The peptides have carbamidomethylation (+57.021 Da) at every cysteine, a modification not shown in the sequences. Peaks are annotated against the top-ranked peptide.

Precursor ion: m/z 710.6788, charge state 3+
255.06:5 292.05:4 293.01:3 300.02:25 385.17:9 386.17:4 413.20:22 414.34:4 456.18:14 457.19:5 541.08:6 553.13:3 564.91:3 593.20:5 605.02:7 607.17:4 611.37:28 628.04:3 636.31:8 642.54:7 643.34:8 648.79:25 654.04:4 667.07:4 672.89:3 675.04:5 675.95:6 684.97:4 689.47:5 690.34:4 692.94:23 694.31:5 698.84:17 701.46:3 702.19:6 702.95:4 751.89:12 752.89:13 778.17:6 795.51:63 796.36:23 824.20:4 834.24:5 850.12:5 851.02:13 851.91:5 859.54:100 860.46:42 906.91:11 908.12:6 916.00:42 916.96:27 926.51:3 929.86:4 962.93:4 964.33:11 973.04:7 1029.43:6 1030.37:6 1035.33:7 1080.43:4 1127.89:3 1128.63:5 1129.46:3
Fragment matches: 643.34: y(5) | 636.31: y(12)++ | 751.89: y(14)++ | 795.51: y(15)++ | 859.54: y(16)++ | 916.00: y(17)++ | 648.79: y(18)+++ | 300.02: b(3) | 413.20: b(4) | 906.91: y(17)-H2O++ | 385.17: a(4) | 611.37: b(6)-NH3 or y(17)+++ | 414.34: b(4) isotope
Candidates:
1) DALLQSACGAIVGACMSHIR 90%
Mods: only the fixed ones
Calculated mass: 2129.0180 Da
Bonds covered: 7 of 19
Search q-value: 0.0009
From protein: Uncharacterized protein (PIBRA_LOCUS8765, A0A9P0XEY5)
Protein positions: 1590-1609
Observed mass: 2129.015 Da
Residues the ladder does not order: D1-A2, A7-C8, G9-C15, M16-R20

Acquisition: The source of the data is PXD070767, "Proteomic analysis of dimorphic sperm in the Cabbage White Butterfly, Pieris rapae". Derived from Pieris rapae rapae. The study characterizes the sperm proteome of the Cabbage White butterfly, comparing fertilizing eupyrene sperm with anucleate apyrene sperm. Sperm morphs were separated by panning from wild-caught adult males, pooled three males per biological replicate (six per morph), and analyzed label-free with technical replicates. Sperm from ejaculatory duct separated by panning in PBS with protease inhibitor, pelleted; tryptic peptides on 50 cm PepMap C18, 240 min gradient, Orbitrap Fusion Lumos DDA positive mode, CID MS2; label-free quantification in Proteome Discoverer 2.4. The sample: health: wild-caught adult male. Protein cleavage by trypsin. Instrument used: Orbitrap Fusion Lumos. Fragmentation used: CID. Fragment masses are of low resolution, good to about 0.5 m/z.